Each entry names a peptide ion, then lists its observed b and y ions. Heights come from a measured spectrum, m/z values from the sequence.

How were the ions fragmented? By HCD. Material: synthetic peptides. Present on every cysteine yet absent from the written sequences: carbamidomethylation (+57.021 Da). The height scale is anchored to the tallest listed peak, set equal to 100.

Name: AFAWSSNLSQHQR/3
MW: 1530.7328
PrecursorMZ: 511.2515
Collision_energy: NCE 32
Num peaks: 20
175.119 14 y1
219.113 97 b2
290.150 19 b3
303.178 30 y2
328.167 3 y5++
384.709 6 y6++
440.236 36 y3
441.731 14 y7++
476.229 8 b4
485.247 35 y8++
528.763 100 y9++
568.295 26 y4
621.802 71 y10++
655.327 98 y5
657.321 59 y11++
730.855 2 y12++
768.411 32 y6
882.454 30 y7
969.486 40 y8
1056.518 86 y9

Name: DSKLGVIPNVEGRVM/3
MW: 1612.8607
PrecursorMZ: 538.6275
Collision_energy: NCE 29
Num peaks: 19
150.058 2 y1
331.161 2 b3
345.684 3 y6++
357.213 1 b7++
405.740 3 b8++
444.245 4 b4
451.232 100 y8++
462.249 26 y4
462.761 2 b9++
501.267 2 b5
507.774 5 y9++
512.295 2 b10++
591.292 41 y5
600.335 32 b6
690.360 19 y6
713.419 41 b7
804.403 15 y7
901.456 17 y8
924.515 9 b9

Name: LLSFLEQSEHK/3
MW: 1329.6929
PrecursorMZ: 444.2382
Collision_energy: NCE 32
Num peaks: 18
147.113 7 y1
207.111 100 y3++
227.175 17 b2
284.172 25 y2
314.207 2 b3
379.177 2 y6++
413.214 4 y3
435.719 16 y7++
461.276 2 b4
500.246 19 y4
509.254 9 y8++
552.770 12 y9++
609.312 3 y10++
628.305 17 y5
757.348 36 y6
870.432 33 y7
1017.500 4 y8
1104.532 3 y9

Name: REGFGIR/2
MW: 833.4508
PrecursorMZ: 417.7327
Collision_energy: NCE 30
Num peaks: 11
175.119 100 y1
286.151 8 b2
288.203 2 y2
343.172 4 b3
345.224 6 y3
490.241 14 b4
492.293 4 y4
547.262 88 b5
549.314 49 y5
660.346 56 b6
678.357 58 y6

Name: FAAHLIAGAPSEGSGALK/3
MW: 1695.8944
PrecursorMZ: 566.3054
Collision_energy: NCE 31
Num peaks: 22
147.113 16 y1
219.113 1 b2
260.197 7 y2
388.255 4 y4
423.222 100 y9++
426.740 1 b9++
427.209 9 b4
458.740 3 y10++
475.287 4 y5
532.309 25 y6
540.293 23 b5
653.377 14 b6
661.352 21 y7
719.360 2 b16++
724.414 9 b7
748.384 51 y8
775.420 2 y17++
781.436 33 b8
845.436 45 y9
852.473 37 b9
973.495 3 y11
1044.532 1 y12

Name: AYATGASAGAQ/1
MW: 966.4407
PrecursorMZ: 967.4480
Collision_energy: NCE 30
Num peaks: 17
147.076 100 y1
218.114 36 y2
235.108 35 b2
275.135 53 y3
306.145 43 b3
346.172 52 y4
407.193 35 b4
433.204 85 y5
464.214 49 b5
504.241 23 y6
535.251 51 b6
561.263 43 y7
622.283 33 b7
662.310 33 y8
733.348 16 y9
750.342 27 b9
821.379 16 b10

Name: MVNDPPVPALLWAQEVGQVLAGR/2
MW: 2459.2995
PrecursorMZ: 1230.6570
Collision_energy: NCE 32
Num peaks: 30
175.119 18 y1
231.116 15 b2
232.140 13 y2
303.178 15 y3
345.159 7 b3
416.262 16 y4
460.186 13 b4
515.330 9 y5
557.239 5 b5
643.389 4 y6
654.292 9 b6
700.410 25 y7
753.360 40 b7
799.478 15 y8
854.481 7 y16++
921.450 2 b9
928.521 11 y9
952.541 4 y18++
1001.068 93 y19++
1056.580 15 y10
1127.617 27 y11
1147.618 4 b11
1313.696 31 y12
1333.697 2 b12
1426.780 18 y13
1539.864 11 y14
1610.901 5 y15
1707.954 100 y16
1807.022 4 y17
1904.075 13 y18

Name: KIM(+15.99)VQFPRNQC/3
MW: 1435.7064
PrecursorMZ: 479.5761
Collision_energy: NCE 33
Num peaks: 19
179.048 84 y1
195.114 10 b3++
242.186 7 b2
244.649 2 b4++
308.678 15 b5++
337.656 11 y5++
382.212 2 b6++
389.222 31 b3
411.190 1 y6++
421.150 1 y3
488.290 50 b4
508.789 6 b8++
565.811 21 b9++
577.251 8 y4
616.349 55 b5
629.840 20 b10++
674.304 100 y5
763.417 5 b6
821.372 12 y6

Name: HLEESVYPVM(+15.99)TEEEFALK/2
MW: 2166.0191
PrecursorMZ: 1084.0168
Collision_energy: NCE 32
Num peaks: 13
147.113 22 y1
251.150 100 b2
260.197 11 y2
380.193 28 b3
478.302 13 y4
509.235 13 b4
596.267 32 b5
607.345 9 y5
695.336 51 b6
736.388 11 y6
858.399 87 b7
1309.634 57 y11
1472.698 33 y12

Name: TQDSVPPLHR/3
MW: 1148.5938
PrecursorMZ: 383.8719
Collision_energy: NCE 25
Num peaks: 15
175.119 7 y1
230.114 17 b2
261.661 8 y4++
310.187 100 y5++
312.178 9 y2
345.140 6 b3
359.722 2 y6++
425.262 11 y3
432.173 8 b4
460.751 5 y8++
522.315 60 y4
531.241 7 b5
619.367 54 y5
628.294 1 b6
718.436 1 y6